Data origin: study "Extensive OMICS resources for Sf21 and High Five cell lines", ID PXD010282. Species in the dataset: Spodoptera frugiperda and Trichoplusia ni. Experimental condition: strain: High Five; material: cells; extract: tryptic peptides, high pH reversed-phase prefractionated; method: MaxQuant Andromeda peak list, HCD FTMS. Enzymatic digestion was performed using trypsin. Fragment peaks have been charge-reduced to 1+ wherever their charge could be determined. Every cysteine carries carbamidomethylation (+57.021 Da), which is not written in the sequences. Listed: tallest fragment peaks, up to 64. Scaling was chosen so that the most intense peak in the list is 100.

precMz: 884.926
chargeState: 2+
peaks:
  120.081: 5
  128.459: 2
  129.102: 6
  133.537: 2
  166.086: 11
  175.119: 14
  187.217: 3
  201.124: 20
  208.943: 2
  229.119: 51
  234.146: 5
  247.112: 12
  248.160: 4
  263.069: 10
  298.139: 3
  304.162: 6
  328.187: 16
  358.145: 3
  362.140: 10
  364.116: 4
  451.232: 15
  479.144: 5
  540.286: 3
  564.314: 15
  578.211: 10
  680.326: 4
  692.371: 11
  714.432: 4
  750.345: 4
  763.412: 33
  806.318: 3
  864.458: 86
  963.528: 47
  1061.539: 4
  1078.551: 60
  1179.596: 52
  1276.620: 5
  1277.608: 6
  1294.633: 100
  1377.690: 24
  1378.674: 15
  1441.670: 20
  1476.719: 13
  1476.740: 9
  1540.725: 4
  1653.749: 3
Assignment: VEVM[Oxidation]DTDVTAQLFER, 99%
Modified residues: oxidation on M4
Molecular formula: C75H121N19O28S
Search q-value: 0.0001
Protein match: Nuclear protein localization protein 4 homolog isoform X1 (LOC113494870, A0A7E5VLJ8)
Position in protein: 20-34
Taxon: Trichoplusia ni
Fragment ions: 120.081: imm F; 175.119: y1; 201.124: a2; 229.119: b2; 247.112: int VM[Oxidation]; 263.069: int M[Oxidation]D; 304.162: y2; 328.187: b3; 362.140: int VM[Oxidation]D; 364.116: int M[Oxidation]DT; 451.232: y3; 479.144: int M[Oxidation]DTD; 564.314: y4; 692.371: y5; 763.412: y6; 806.318: b7; 864.458: y7; 963.528: y8; 1061.539: y9-17; 1078.551: y9; 1179.596: y10; 1276.620: y11-18; 1277.608: y11-17; 1294.633: y11; 1441.670: y12; 1476.740: y13-64; 1540.725: y13